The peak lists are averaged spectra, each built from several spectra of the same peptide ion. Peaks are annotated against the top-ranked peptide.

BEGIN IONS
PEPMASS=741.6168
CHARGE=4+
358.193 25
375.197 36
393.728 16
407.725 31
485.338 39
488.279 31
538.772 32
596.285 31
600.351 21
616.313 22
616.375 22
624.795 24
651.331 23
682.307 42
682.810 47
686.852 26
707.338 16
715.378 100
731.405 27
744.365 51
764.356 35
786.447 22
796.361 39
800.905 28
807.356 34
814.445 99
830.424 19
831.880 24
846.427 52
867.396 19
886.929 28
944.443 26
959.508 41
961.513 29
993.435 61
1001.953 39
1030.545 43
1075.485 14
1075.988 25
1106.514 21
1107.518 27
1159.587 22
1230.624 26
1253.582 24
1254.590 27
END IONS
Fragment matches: 358.193 b(6)++; 407.725 b(7)++; 485.338 y(4)+; 538.772 b(9)++; 596.285 b(10)++; 600.351 b(5)+; 616.375 y(5)+; 624.795 b(11)++; 651.331 y(12)++; 682.307 b(12)++; 682.810 b(12)++ iso1; 686.852 y(13)++; 715.378 b(6)+; 731.405 y(6)+; 744.365 y(14)++; 786.447 a(7)+; 796.361 b(14)++; 800.905 y(15)++; 814.445 b(7)+; 831.880 b(15)++; 846.427 y(7)+; 867.396 b(16)++; 886.929 y(17)++; 944.443 y(18)++; 959.508 y(8)+; 961.513 b(8)+; 993.435 y(19)-NH3++; 1001.953 y(19)++; 1030.545 y(9)+; 1075.485 y(20)++; 1075.988 y(20)++ iso1; 1159.587 y(10)+; 1230.624 y(11)+
Candidates: {"VLHHLDVFDDGDLDAAAEALDDMPIKK": 0.99}
Molecular formula: C130H203N33O44S | Explained intensity: 79% | Bonds covered: 19 of 26 | Residues the ladder does not order: V1-L5, P24-K27

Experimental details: The analysed material came from Zea mays. Fragmentation | CID.